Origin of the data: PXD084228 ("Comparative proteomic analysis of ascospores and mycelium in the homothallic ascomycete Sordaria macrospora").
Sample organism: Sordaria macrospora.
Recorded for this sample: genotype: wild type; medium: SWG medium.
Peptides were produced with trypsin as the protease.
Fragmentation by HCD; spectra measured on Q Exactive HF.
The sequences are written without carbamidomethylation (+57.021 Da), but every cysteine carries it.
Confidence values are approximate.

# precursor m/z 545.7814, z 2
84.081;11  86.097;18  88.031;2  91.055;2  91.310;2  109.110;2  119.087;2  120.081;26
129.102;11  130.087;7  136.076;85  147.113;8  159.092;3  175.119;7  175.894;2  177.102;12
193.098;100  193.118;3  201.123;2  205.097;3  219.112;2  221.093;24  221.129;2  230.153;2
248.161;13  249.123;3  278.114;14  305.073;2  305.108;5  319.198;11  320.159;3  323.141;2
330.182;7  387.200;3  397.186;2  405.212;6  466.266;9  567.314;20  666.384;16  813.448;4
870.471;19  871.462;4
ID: GYGFVTFATK
Confidence: secure
Alternatives: nothing close
Formula: C53H75N11O14 | Error: -1.1 ppm | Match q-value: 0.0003 | Protein match: RRM domain-containing protein (SMACR_00491, A0A8S9A428) | Protein positions: 420-429 | Neutral mass: 1089.548 Da | Order not shown by the fragments: G1-Y2
What each peak is:
- 147.113: y1 +K
- 248.161: y2 +T
- 319.198: y3 +A
- 466.266: y4 +F
- 567.314: y5 +T
- 666.384: y6 +V
- 813.448: y7 +F
- 870.471: y8 +G
- 221.093: b2 +GY
- 278.114: b3 +G
- 129.102: y1-18
- 130.087: y1-17
- 230.153: y2-18
- 193.098: a2
- 177.102: internal GF-28
- 201.123: internal VT
- 205.097: internal GF
- 219.112: internal FA
- 221.129: internal TF-28
- 249.123: internal TF
- 320.159: internal TFA
- 405.212: internal GFVT
- 84.081: immonium K-17
- 120.081: immonium F
- 136.076: immonium Y